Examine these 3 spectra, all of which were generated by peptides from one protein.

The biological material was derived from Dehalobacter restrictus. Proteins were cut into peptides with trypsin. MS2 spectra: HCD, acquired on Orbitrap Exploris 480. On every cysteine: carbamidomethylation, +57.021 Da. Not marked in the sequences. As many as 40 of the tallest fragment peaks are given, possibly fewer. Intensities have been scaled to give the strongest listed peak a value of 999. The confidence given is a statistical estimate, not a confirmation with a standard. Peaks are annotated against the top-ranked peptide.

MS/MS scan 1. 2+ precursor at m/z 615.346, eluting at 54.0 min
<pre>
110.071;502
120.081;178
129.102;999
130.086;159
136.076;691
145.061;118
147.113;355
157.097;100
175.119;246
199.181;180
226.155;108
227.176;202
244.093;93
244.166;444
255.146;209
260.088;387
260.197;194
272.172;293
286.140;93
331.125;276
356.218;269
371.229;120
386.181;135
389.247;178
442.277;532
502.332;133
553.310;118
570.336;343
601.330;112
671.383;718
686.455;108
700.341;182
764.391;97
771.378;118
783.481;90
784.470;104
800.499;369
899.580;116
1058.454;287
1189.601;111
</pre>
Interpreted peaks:
  147.11 y1 +K
  389.25 y3 +NK
  502.33 y4 +L
  686.46 y6 +AL
  800.50 y7 +N
  145.06 b2 +SG
  260.09 b3 +D
  331.13 b4 +A
  129.10 y1-H2O
  130.09 y1-NH3
  244.09 GDA internal
  286.14 DAV internal
Best match: SGDAVNALLNKK [confident, 99%]

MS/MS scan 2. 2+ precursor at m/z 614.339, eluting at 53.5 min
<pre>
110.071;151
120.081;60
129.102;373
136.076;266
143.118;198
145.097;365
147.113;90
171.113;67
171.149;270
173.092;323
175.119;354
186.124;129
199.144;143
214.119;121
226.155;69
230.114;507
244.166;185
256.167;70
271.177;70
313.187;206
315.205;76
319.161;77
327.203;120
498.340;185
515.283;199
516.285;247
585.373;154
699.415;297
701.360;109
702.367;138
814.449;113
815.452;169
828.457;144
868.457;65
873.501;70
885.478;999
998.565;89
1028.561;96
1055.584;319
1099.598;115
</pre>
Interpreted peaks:
  175.12 y1 +R
  498.34 y4 +PLI
  585.37 y5 +S
  699.42 y6 +N
  828.46 y7 +E
  885.48 y8 +G
  998.57 y9 +L
  1055.58 y10 +G
  173.09 b2 +TA
  230.11 b3 +G
  271.18 y2-NH3
  868.46 y8-NH3
  145.10 a2
  143.12 GL-CO internal
  171.11 GL internal
Best match: TAGLGENSPLIR [confident, 99%]

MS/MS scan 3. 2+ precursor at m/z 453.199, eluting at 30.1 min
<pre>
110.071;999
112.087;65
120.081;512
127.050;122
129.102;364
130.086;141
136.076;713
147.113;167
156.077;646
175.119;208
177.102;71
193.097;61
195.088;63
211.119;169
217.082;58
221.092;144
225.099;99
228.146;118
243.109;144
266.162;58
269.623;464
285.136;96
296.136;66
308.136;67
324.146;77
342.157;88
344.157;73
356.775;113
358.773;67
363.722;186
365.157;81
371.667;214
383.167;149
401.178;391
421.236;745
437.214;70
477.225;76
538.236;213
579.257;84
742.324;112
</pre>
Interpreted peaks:
  156.08 y1 +H
  243.11 y2 +S
  344.16 y3 +T
  401.18 y4 +G
  538.24 y5 +H
  269.62 y5²⁺
  742.32 y7 +GF
  371.67 y7²⁺
  221.09 b2 +YG
  225.10 y2-H2O
  383.17 y4-H2O
  193.10 a2
  195.09 HG internal
  285.14 FH internal
  296.14 HGT internal
  342.16 GFH internal
  110.07 immonium H
  120.08 immonium F
  136.08 immonium Y
Best match: YGFHGTSH [confident, 99%]

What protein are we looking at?
Acetate kinase (ackA, A0A857DHN5).

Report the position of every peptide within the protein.
YGFHGTSH (177-184), SGDAVNALLNKK (260-271), TAGLGENSPLIR (329-340).

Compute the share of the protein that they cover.
32/400 residues (8%).